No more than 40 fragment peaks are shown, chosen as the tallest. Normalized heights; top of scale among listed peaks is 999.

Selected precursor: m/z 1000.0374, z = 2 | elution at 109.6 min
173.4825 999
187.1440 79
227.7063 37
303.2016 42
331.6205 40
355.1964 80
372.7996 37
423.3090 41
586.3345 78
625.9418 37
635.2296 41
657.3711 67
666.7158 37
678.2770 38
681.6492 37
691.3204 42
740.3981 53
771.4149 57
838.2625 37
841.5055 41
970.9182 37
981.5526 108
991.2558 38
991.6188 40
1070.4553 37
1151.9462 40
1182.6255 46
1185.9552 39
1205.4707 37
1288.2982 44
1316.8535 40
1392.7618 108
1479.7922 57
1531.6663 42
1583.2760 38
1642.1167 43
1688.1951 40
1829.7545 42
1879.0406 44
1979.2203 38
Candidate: TISAFSPISNPINAPWGVK
Estimated probability: 90%
Chemical formula: C93H143N23O26; Calculated monoisotopic mass: 1998.0575 Da; Mass error: +1.4 ppm; Cleavages seen: 8 of 18; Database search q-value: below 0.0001; Organism: Chlamydomonas reinhardtii
Peak annotations:
mz,ion
981.5526,y9
1392.7618,y13
355.1964,b4-18
187.1440,a2
586.3345,y5
657.3711,y6
1479.7922,y14
771.4149,y7
740.3981,y14^2+
1182.6255,y11
303.2016,y3

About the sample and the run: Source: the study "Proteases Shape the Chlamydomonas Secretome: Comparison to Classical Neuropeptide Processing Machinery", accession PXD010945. Sample: Chlamydomonas reinhardtii. Experimental condition: material: soluble secretome of mating gametes; extract: SDS-PAGE gel slice, tryptic digest. Cleaved with trypsin. Instrument and fragmentation method: Orbitrap Fusion, HCD.